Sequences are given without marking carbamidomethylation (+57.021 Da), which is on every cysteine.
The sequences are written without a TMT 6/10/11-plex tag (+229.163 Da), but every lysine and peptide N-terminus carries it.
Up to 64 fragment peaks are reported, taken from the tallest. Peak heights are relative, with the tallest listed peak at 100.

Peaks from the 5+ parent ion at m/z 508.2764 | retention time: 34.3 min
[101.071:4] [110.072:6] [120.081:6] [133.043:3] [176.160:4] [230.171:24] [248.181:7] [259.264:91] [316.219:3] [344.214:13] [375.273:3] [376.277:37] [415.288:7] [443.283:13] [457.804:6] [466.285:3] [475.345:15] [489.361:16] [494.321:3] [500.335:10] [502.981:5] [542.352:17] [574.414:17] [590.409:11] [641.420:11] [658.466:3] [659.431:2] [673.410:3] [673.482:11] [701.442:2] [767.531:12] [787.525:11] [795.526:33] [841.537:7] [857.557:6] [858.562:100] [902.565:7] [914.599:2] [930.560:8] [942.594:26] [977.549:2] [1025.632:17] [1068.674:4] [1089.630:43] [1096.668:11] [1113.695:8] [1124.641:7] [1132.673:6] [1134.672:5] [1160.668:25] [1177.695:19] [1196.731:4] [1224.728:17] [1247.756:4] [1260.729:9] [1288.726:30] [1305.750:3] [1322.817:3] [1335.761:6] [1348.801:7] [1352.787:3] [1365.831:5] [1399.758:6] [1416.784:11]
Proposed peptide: KAHFM(+15.99)AQQCQDQTLK
Confidence in the match: confident
Calculated mass: 2536.3499 Da
Backbone bonds with an ion: 10 of 14
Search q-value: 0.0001
Precursor neutral mass: 2536.346 Da
Order taken from the database: K1-A2, C9-Q12
Peaks accounted for:
101.07  immonium Q
110.07  immonium H
120.08  immonium F
133.04  immonium C(cam)
230.17  whole tag
376.28  y_1
489.36  y_2
590.41  y_3
658.47  b_2
701.44  y_4-NH3
767.53  a_3
795.53  b_3
914.60  a_4
942.59  b_4
1025.63  b_5-CH4SO
1089.63  b_5
1096.67  b_6-CH4SO
1132.67  a_6
1160.67  b_6
1224.73  b_7-CH4SO
1260.73  a_7
1288.73  b_7
1352.79  b_8-CH4SO
1399.76  b_8-NH3
1416.78  b_8

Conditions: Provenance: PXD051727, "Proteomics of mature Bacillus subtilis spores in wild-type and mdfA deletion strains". The sample material stems from Bacillus subtilis PY79. Conditions of this sample: strain: PY79; material: mature spores; extract: high pH reversed-phase peptide fraction; fraction: 6. The digest was prepared with trypsin. Source instrument: Orbitrap Fusion.